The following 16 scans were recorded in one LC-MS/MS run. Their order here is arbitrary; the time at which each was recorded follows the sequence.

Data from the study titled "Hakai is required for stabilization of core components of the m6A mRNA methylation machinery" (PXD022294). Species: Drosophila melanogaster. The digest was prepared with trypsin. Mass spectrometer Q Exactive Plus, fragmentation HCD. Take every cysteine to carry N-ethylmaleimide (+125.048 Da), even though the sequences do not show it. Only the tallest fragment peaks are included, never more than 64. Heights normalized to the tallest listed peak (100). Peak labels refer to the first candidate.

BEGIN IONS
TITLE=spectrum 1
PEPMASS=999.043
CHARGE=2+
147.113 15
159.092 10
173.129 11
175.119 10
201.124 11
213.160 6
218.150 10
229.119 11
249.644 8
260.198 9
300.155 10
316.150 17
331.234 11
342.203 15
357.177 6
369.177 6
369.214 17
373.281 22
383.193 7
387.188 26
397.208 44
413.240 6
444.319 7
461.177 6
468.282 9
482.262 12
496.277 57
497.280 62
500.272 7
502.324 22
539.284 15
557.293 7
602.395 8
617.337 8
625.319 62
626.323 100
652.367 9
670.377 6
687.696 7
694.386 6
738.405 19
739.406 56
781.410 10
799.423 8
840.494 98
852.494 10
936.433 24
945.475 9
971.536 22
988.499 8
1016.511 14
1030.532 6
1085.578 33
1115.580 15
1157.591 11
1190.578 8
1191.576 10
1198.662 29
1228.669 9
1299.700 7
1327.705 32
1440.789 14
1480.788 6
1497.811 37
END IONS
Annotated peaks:
y8	840.49
y14	1497.81
y10	1085.58
y12	1327.71
y11	1198.66
b4	387.19
y9	971.54
b3	316.15
y1	147.11
b6-H2O	539.28
y13	1440.79
b5-H2O	482.26
b11	1157.59
a2	173.13
b2	201.12
y3	331.23
y2	218.15
b8-H2O	781.41
internal-DAL	300.16
b7-H2O	652.37
b8	799.42
b6	557.29
y4	444.32
b5	500.27
b4-H2O	369.18
y14-NH3	1480.79
internal-ELN	357.18
b7	670.38
internal-LGLE	413.24
Call: TVDALGLELNMPGNQLLAK (very strong)
Retention time: 208.1 min

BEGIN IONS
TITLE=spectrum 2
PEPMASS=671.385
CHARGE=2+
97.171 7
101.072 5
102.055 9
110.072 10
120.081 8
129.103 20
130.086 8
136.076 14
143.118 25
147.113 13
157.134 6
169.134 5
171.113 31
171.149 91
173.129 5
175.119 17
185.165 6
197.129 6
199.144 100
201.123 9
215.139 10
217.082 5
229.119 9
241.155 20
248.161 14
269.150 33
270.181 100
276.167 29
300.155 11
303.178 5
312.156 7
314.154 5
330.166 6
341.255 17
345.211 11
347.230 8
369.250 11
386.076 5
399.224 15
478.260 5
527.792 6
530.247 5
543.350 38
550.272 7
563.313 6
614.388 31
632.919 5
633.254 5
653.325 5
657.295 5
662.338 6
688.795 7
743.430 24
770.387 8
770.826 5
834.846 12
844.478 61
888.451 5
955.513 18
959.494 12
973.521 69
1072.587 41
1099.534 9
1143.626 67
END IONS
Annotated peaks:
b2	199.14
b3	270.18
a2	171.15
y9	973.52
y11	1143.63
y8	844.48
y10	1072.59
y5	543.35
internal-VA	171.11
y6	614.39
internal-VA-CO	143.12
y7	743.43
y1-H2O	129.10
y9-H2O	955.51
a4	341.26
internal-VAVE	399.22
y2	248.16
y1	147.11
b4	369.25
internal-AVE	300.16
internal-VE	229.12
internal-VT	201.12
immonium E	102.06
y3	347.23
y1-NH3	130.09
internal-VET-H2O	312.16
internal-PV	197.13
y10-H2O 2+	527.79
internal-VET	330.17
y11-H2O 2+	563.31
y9-H2O 2+	478.26
internal-PV-CO	169.13
internal-VT-CO	173.13
Call: VVAVETEAPVVTK (very strong)
Retention time: 95.9 min

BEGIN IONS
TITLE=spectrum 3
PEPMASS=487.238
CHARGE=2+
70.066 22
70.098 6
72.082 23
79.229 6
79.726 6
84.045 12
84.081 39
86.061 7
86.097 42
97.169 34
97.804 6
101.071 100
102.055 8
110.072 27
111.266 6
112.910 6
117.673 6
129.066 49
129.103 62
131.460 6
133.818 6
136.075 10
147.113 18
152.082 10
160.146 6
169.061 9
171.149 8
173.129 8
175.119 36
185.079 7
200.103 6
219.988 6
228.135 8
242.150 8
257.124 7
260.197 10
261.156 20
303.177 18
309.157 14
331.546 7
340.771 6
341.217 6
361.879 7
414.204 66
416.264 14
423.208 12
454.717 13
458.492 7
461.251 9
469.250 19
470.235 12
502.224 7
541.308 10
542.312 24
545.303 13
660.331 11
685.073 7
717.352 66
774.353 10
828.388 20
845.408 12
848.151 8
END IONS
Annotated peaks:
a2	101.07
y6	717.35
y7-H2O 2+	414.20
b2	129.07
immonium L/I	86.10
y1	175.12
y7-NH3	828.39
y2	303.18
y3	416.26
y4	545.30
immonium E-H2O	84.05
y7 2+	423.21
y7	845.41
y5	660.33
immonium E	102.06
internal-LQ	242.15
b3	257.12
internal-AQ	200.10
Call: GAQGDELQR (very strong)
Retention time: 24.9 min

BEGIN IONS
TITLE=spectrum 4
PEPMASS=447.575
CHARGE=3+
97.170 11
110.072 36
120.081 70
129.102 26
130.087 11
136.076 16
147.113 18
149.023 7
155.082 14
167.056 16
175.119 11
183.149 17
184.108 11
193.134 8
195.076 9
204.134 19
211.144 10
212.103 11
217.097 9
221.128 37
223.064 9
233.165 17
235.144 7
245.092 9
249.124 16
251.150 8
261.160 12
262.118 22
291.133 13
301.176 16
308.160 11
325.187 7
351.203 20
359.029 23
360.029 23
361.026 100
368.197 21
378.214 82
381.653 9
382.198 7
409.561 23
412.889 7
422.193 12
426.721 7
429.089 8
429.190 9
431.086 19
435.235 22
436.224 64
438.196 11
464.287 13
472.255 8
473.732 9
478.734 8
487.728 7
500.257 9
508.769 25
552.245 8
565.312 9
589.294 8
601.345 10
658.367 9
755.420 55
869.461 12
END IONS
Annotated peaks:
y7 2+	378.21
immonium F	120.08
y7	755.42
immonium H	110.07
y1-H2O	129.10
y9 2+	508.77
y11 3+	409.56
y8 2+	435.24
internal-FN	262.12
y3	351.20
y2	204.13
y1	147.11
internal-LF-CO	233.17
internal-PL-CO	183.15
y5 2+	301.18
internal-PG	155.08
y4	464.29
y8	869.46
internal-LF	261.16
b2	212.10
b3-NH3	308.16
a2	184.11
y1-NH3	130.09
internal-PL	211.14
y5	601.35
y10 2+	565.31
y6	658.37
y9-NH3 2+	500.26
b2-NH3	195.08
b4	472.26
b11-NH3 2+	589.29
internal-HI	251.15
b3	325.19
y8-NH3 2+	426.72
Call: NPLFNPGHIFGK (very strong)
Retention time: 152.1 min

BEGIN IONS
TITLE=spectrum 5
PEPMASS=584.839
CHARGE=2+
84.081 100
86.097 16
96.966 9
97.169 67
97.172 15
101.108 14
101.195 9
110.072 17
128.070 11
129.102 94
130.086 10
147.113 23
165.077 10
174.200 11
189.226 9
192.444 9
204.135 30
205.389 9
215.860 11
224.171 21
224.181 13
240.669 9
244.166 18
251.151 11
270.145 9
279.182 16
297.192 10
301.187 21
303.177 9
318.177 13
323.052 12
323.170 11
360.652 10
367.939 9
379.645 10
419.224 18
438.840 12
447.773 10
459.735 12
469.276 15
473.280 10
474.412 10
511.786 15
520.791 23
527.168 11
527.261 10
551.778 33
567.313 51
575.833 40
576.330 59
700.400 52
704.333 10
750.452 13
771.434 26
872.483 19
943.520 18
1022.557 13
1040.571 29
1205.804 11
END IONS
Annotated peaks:
immonium K-NH3	84.08
y1-H2O	129.10
p-NH3 2+	576.33
y7	700.40
p-H2O 2+	575.83
y2	204.14
y11	1040.57
y8	771.43
y11 2+	520.79
y1	147.11
y9	872.48
y4	419.22
y10	943.52
immonium L/I	86.10
b3-H2O	279.18
b11 2+	511.79
b5	469.28
a1	101.11
b11	1022.56
b8	750.45
y3	318.18
y1-NH3	130.09
b3	297.19
internal-PAT	270.15
Call: KPATAPALTNGK (very strong)
Retention time: 32.7 min

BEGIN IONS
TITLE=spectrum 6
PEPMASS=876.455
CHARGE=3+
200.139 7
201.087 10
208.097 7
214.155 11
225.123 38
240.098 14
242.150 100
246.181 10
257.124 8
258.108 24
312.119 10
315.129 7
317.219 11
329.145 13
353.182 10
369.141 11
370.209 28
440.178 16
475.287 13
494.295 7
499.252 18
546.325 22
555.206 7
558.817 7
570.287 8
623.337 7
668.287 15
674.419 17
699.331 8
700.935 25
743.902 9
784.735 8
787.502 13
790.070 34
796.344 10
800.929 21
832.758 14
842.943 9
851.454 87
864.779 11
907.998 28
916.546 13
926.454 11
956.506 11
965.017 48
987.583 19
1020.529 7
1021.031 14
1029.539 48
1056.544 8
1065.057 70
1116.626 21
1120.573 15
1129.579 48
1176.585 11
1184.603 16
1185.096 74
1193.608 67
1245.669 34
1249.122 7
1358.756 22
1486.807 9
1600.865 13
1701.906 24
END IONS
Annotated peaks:
b2	242.15
y16 2+	851.45
y22-NH3 2+	1185.10
y20 2+	1065.06
y22 2+	1193.61
y19 2+	1029.54
y21 2+	1129.58
y18 2+	965.02
b2-NH3	225.12
y12	1245.67
y17 2+	908.00
b3	370.21
internal-QE	258.11
y16	1701.91
y13	1358.76
y6	546.33
y15 2+	800.93
y11	1116.63
y10	987.58
b4	499.25
y7	674.42
y22-H2O 2+	1184.60
internal-QE-H2O	240.10
y19-NH3 2+	1021.03
y15	1600.87
y9	916.55
internal-QEA	329.15
y8	787.50
y5	475.29
a2	214.16
y3	317.22
y18-NH3 2+	956.51
b8	926.45
b7-NH3	796.34
y2	246.18
b3-NH3	353.18
internal-EA	201.09
y14	1486.81
y14 2+	743.90
y16-NH3 2+	842.94
y20-NH3 2+	1056.54
b5	570.29
b6	699.33
internal-QQ	257.12
y23-NH3 2+	1249.12
y12 2+	623.34
y11 2+	558.82
y19-H2O 2+	1020.53
internal-AEN	315.13
y10 2+	494.30
internal-KA	200.14
Call: LQQEAENITNQLEEAELKASAAVK (very strong)
Retention time: 187.5 min

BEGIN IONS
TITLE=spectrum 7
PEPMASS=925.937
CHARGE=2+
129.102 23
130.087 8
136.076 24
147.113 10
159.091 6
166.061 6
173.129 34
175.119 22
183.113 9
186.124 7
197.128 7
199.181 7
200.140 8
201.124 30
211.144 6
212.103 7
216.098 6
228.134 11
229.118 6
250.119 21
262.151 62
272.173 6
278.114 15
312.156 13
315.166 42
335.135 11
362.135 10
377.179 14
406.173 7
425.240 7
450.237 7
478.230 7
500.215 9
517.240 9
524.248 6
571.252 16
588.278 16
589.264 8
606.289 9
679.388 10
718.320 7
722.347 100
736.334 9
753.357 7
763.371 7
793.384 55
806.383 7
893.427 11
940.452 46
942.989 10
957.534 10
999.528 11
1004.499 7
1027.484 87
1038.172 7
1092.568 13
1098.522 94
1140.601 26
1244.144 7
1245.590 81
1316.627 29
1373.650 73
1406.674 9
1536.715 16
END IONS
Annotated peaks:
y6	722.35
y10	1098.52
y9	1027.48
y11	1245.59
y13	1373.65
y2	262.15
y7	793.38
y8	940.45
b3	315.17
a2	173.13
b2	201.12
y12	1316.63
immonium Y	136.08
y1	175.12
internal-NY-CO	250.12
b6-H2O	588.28
y14	1536.72
internal-NY	278.11
y3	377.18
internal-LN	228.13
internal-NYG	335.14
b6	606.29
b7-NH3	736.33
b2-H2O	183.11
b5-H2O	517.24
b6-NH3	589.26
internal-LN-CO	200.14
b8-H2O	806.38
a4	450.24
b4	478.23
b7	753.36
internal-NYGA	406.17
y4	524.25
Call: SLNYGAFASFAPTFDSR (very strong)
Retention time: 199.8 min

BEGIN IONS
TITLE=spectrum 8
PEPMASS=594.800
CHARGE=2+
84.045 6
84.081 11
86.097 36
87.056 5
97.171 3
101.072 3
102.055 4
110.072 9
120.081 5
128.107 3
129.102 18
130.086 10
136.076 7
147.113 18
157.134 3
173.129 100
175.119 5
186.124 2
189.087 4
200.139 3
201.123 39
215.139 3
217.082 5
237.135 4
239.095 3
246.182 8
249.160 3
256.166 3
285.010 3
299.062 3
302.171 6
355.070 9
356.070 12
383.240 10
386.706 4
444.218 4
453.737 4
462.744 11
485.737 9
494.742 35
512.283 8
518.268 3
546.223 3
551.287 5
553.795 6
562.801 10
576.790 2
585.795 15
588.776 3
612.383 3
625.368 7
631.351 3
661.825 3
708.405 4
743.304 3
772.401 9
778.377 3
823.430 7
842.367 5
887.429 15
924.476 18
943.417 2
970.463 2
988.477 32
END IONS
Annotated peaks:
a2	173.13
b2	201.12
immonium L/I	86.10
y8 2+	494.74
y8	988.48
y1-H2O	129.10
y8-CH4SO	924.48
y1	147.11
p-H2O 2+	585.80
y7	887.43
y8-CH4SO 2+	462.74
immonium K-NH3	84.08
y3	383.24
p-CH4SO 2+	562.80
y1-NH3	130.09
y6	772.40
immonium H	110.07
y8-H2O 2+	485.74
y2	246.18
y4	512.28
y5	625.37
y7-CH4SO	823.43
b3	302.17
immonium E-H2O	84.05
y9 2+	551.29
internal-TD	217.08
internal-HV	237.14
y6 2+	386.71
y7 2+	444.22
immonium E	102.06
internal-TD-CO	189.09
y6-CH4SO	708.41
internal-LT	215.14
b5-H2O	546.22
b8	943.42
y8-H2O	970.46
Call: SLTDM(+15.99)LEHVK (very strong)
Retention time: 94.7 min

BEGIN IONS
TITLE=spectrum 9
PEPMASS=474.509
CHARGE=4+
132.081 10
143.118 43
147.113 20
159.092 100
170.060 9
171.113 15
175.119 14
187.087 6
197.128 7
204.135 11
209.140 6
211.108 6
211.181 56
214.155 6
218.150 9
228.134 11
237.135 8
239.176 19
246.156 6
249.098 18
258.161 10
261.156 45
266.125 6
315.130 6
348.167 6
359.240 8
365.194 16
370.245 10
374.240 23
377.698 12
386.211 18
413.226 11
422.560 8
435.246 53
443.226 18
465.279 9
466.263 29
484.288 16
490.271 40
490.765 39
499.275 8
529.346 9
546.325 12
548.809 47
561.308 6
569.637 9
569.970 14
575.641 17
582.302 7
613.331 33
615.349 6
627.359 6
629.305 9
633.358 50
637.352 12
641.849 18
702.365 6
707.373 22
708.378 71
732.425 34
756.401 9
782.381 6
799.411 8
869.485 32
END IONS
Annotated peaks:
immonium W	159.09
y9 2+	435.25
y7	633.36
y11 2+	548.81
y3	261.16
a2	143.12
y10-H2O 2+	490.27
y10-NH3 2+	490.77
y8	732.43
b6	613.33
y9	869.49
y4	374.24
y1	147.11
internal-KANE	443.23
y12 2+	641.85
y16 3+	575.64
internal-VQH	365.19
b5	484.29
b2	171.11
y6	546.33
internal-VQ	228.13
y2	204.14
b4	370.25
internal-HV	237.14
b7	799.41
y10 2+	499.28
b10 2+	582.30
internal-ANE	315.13
y7-H2O	615.35
b7-NH3	782.38
internal-QH	266.13
internal-HV-CO	209.14
Call: GLKANEWVQHVSATLGGK (very strong)
Retention time: 137.6 min

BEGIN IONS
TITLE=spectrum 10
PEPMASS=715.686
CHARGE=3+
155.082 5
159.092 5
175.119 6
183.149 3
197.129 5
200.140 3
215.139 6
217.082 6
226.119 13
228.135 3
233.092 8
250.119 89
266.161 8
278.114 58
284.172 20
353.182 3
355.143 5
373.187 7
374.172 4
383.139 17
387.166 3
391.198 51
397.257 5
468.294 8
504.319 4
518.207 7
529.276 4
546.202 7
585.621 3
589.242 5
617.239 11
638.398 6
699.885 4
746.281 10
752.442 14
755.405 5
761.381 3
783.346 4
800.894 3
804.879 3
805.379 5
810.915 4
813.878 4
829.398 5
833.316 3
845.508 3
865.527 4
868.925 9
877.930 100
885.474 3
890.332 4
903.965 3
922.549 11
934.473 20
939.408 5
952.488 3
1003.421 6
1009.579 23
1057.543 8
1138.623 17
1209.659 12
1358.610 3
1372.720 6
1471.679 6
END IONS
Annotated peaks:
y16 2+	877.93
a2	250.12
b2	278.11
b3	391.20
y10	1009.58
y17 2+	934.47
y2	284.17
y11	1138.62
internal-PGC	383.14
y7	752.44
y12	1209.66
y9	922.55
internal-PGCYA	617.24
internal-PGCYAE	746.28
y16-H2O 2+	868.93
y4	468.29
y2-H2O	266.16
internal-PGCY	546.20
b3-H2O	373.19
y6	638.40
internal-ES	217.08
y13	1372.72
y15 2+	829.40
y3	397.26
internal-PG	155.08
y8	865.53
b3-NH3	374.17
internal-IN-CO	200.14
y16 3+	585.62
internal-IN	228.14
y14 2+	800.89
Call: NYIPGCYAESGINGLAIHK (very strong)
Retention time: 161.4 min

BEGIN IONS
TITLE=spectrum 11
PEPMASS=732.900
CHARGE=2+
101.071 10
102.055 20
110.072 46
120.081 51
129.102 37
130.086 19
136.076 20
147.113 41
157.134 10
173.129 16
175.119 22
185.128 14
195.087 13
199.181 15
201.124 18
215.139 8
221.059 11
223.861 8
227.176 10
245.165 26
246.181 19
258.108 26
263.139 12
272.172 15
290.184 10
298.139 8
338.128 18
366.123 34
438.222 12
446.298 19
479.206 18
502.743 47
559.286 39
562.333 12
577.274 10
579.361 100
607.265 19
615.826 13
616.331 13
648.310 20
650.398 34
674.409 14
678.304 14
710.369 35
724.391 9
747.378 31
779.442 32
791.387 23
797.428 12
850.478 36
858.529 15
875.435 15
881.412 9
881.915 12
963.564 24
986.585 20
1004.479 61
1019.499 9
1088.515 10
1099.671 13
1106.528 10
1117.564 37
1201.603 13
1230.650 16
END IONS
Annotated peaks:
immonium H	110.07
y1	147.11
y1-H2O	129.10
b2	366.12
b6	791.39
y9	986.59
y4	446.30
y2	246.18
y1-NH3	130.09
b4	607.27
a2	338.13
b3	479.21
y8	858.53
y6	674.41
b5	678.30
b10-H2O	1201.60
y10	1099.67
b9-H2O	1088.52
b9	1106.53
immonium Q	101.07
b8	1019.50
Call: CHLQAILDSLVK (very strong)
Retention time: 213.9 min

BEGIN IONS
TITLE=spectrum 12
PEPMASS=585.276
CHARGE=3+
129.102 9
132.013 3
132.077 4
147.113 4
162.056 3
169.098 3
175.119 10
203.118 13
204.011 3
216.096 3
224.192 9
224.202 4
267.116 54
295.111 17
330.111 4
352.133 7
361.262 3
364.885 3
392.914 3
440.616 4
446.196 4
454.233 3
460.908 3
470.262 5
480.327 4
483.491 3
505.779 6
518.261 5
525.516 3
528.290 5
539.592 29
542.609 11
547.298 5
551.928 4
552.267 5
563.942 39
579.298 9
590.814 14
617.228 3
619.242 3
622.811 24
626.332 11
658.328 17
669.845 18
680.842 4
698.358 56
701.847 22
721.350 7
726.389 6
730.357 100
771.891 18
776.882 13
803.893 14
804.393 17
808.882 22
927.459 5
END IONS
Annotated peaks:
y15 2+	730.36
y15-CH4SO 2+	698.36
a2	267.12
p-CH4SO 3+	563.94
y12 2+	622.81
y14 2+	701.85
y14-CH4SO 2+	669.85
y16-CH4SO 2+	771.89
b2	295.11
y13 2+	658.33
y16 2+ M+1	804.39
y12-CH4SO 2+	590.81
y16 2+	803.89
y13-CH4SO 2+	626.33
y1	175.12
y11 2+	579.30
b3	352.13
y15-H2O 2+	721.35
y7	726.39
y10 2+	505.78
y5	528.29
y9 2+	470.26
y11-CH4SO 2+	547.30
internal-GSA	216.10
internal-PA	169.10
Call: M(+15.99)FGSASM(+15.99)AGRPTPAGQR (very strong)
Retention time: 50.3 min

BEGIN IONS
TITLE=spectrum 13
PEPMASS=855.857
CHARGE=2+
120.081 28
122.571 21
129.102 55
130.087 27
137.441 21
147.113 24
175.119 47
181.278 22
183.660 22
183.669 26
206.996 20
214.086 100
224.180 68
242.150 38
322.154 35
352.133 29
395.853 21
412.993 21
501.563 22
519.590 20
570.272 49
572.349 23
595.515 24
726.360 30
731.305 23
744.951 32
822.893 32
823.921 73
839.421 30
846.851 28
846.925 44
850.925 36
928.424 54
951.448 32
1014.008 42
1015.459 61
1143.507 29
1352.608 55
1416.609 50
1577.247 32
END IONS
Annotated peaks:
y9	1015.46
y13-CH4SO	1352.61
y8	928.42
y13	1416.61
y4	570.27
y1	175.12
y2	322.15
y6	726.36
b3	352.13
y10	1143.51
p-H2O 2+	846.85
immonium F	120.08
Call: FM(+15.99)GTDQSSDGVTFM(+15.99)R (very strong)
Retention time: 89.2 min

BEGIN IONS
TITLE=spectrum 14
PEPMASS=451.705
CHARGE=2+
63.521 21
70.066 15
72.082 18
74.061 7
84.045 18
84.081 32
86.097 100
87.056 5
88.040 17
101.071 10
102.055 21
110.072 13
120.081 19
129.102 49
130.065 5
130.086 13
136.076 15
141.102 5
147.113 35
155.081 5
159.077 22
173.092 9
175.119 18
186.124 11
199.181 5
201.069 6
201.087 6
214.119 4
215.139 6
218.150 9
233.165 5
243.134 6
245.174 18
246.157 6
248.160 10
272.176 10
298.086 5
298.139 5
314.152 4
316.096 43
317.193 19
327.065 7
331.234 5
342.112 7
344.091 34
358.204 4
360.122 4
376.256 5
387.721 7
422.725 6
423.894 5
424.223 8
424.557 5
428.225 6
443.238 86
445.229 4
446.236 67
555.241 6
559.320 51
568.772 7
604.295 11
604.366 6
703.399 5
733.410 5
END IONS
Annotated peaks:
immonium L/I	86.10
y4	446.24
y5	559.32
a2	316.10
b2	344.09
immonium E	102.06
y3	317.19
y1	175.12
immonium E-H2O	84.05
a1	88.04
y2	246.16
y4-H2O	428.23
Call: DCIEAAR (very strong)
Retention time: 64.7 min

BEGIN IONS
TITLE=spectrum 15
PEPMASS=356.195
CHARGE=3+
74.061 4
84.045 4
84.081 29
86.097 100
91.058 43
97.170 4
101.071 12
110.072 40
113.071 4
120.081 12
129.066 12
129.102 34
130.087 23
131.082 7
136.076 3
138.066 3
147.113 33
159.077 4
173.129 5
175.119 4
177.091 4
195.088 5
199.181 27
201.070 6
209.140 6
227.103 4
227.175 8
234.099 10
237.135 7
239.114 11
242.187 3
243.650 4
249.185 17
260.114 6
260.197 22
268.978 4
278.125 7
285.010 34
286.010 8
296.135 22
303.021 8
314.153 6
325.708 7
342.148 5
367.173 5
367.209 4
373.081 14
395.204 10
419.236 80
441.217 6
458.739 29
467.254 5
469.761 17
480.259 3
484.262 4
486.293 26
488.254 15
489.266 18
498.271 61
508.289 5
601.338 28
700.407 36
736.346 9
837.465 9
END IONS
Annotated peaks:
immonium L/I	86.10
y6 2+	419.24
y8 2+	498.27
immonium H	110.07
y5	700.41
y1-H2O	129.10
y1	147.11
immonium K-NH3	84.08
y4	601.34
y1-NH3	130.09
y2	260.20
internal-GTH	296.14
y8-H2O 2+	489.27
y7 2+	469.76
y3	488.25
a2	101.07
b2	129.07
internal-TH	239.11
internal-GTHV	395.20
y6	837.47
internal-GT-CO	131.08
internal-GTH-H2O	278.13
internal-HV	237.14
internal-VLC	441.22
internal-LC-CO	314.15
internal-HV-CO	209.14
b4	367.17
internal-LC	342.15
internal-GT	159.08
y1 2+	74.06
y2-H2O	242.19
Call: AGTHVLCIK (very strong)
Retention time: 89.5 min

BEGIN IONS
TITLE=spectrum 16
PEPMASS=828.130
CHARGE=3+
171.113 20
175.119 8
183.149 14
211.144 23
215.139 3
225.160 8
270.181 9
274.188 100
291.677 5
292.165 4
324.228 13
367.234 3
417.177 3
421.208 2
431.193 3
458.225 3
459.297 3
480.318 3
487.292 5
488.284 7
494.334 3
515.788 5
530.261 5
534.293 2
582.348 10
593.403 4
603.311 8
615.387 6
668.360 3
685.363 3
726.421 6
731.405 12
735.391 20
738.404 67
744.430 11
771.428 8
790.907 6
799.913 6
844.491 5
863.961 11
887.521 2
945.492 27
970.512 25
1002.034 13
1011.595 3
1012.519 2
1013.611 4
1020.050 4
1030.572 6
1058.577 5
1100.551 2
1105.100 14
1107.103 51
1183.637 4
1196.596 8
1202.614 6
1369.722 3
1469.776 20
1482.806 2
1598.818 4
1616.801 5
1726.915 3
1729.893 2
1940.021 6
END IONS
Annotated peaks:
y2	274.19
y19 3+	738.40
y19 2+	1107.10
y16 2+	945.49
internal-PL	211.14
y13 2+	735.39
b2	171.11
y13	1469.78
internal-PL-CO	183.15
b20 2+	1105.10
y17 2+	1002.03
internal-PLI	324.23
y6	731.41
y15 2+	863.96
internal-PLIYKE	744.43
b3	270.18
y1	175.12
y20 3+	771.43
y5	603.31
y4	488.28
y10	1202.61
y14 2+	799.91
y8	1030.57
internal-PLIYK	615.39
y14-H2O 2+	790.91
y7	844.49
y18 2+	1058.58
y8 2+	515.79
internal-PLIY	487.29
b6	593.40
y14	1598.82
b9	1013.61
internal-YK	292.17
b5	480.32
y15	1726.92
internal-KDVD	458.23
b4	367.23
internal-IYKE	534.29
internal-YKE	421.21
Call: GLVPLIYKEPGLGDWLKDVDVR (very strong)
Retention time: 211.6 min